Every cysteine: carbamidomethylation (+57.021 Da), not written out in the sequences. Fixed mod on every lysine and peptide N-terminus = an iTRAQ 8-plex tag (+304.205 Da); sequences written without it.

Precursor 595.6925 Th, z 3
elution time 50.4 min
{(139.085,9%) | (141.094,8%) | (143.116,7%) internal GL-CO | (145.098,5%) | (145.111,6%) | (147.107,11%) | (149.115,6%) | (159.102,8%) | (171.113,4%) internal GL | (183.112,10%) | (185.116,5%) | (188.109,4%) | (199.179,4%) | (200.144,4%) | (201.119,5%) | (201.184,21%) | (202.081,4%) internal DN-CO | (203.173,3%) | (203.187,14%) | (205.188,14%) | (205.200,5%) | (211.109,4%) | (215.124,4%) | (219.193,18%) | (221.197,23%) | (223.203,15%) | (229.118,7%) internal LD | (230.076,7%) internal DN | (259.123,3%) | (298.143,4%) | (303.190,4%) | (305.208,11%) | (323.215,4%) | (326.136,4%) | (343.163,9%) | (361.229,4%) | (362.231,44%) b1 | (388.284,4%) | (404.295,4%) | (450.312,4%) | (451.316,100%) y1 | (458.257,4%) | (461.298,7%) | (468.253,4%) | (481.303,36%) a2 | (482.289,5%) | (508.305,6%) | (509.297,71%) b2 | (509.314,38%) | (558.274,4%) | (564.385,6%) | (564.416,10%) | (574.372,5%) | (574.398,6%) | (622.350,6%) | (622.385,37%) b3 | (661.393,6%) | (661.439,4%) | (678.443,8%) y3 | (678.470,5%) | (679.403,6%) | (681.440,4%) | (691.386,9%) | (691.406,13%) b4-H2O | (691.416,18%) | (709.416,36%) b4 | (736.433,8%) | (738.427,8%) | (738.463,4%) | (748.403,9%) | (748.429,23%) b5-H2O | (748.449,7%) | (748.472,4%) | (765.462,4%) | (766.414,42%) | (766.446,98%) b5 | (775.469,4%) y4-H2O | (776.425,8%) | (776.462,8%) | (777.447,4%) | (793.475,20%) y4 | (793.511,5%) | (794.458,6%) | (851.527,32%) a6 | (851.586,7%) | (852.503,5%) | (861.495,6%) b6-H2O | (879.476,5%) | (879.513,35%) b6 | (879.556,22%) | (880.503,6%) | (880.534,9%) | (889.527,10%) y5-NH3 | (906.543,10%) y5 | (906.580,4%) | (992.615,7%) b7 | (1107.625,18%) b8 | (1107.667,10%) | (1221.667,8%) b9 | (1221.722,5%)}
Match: GFLSGLLDNIK
Match confidence: 0.99
Other possibilities: none found
Modified residues: only the fixed ones
Share of listed intensity explained: 52%
Taxon: Felis catus
Precursor neutral mass: 1784.056 Da

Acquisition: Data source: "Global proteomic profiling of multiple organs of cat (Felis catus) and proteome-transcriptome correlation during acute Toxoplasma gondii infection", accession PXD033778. The sample was obtained from Felis catus. Sample conditions: time: 7 days post-infection. The proteins were cleaved with trypsin. The instrument in this experiment was TripleTOF 5600.